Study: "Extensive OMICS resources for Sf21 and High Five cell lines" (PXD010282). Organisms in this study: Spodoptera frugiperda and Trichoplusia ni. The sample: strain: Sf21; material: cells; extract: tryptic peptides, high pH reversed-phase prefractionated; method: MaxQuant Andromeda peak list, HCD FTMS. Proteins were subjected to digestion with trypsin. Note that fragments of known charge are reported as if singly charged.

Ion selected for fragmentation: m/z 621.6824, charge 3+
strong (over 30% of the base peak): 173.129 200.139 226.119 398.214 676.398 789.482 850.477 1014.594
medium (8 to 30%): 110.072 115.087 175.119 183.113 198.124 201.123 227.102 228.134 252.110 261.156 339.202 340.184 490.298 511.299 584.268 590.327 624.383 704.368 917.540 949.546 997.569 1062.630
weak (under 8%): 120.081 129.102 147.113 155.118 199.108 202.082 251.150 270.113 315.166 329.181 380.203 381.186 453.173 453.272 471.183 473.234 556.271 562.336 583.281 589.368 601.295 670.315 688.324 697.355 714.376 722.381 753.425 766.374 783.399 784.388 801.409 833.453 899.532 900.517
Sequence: SLQGTSNILVPEIIHNK (99%)
Formula: C82H139N23O26
Calculated mass: 1862.0262 Da
Error: -0.4 ppm
Share of listed intensity explained: 44%
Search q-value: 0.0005
Neutral mass: 1862.025 Da
Cleavage: one end was not made by the enzyme
Fragment assignments: imm H 110.072, y(1)-H2O 129.102, y(1) 147.113, a(2) 173.129, b(2)-H2O 183.113, b(2) 201.123, y(2) 261.156, int(SNI) 315.166, b(3) 329.181, int(PEI) 340.184, y(3)-H2O 380.203, y(3)-NH3 381.186, y(3) 398.214, int(PEII) 453.272, y(4) 511.299, b(6)-H2O 556.271, int(PEIIH) 590.327, y(5) 624.383, b(7)-H2O 670.315, b(7) 688.324, int(PEIIHN) 704.368, y(6) 753.425, b(8)-H2O 783.399, b(8)-NH3 784.388, b(8) 801.409, y(7)-NH3 833.453, y(7) 850.477, y(8) 949.546, y(9) 1062.630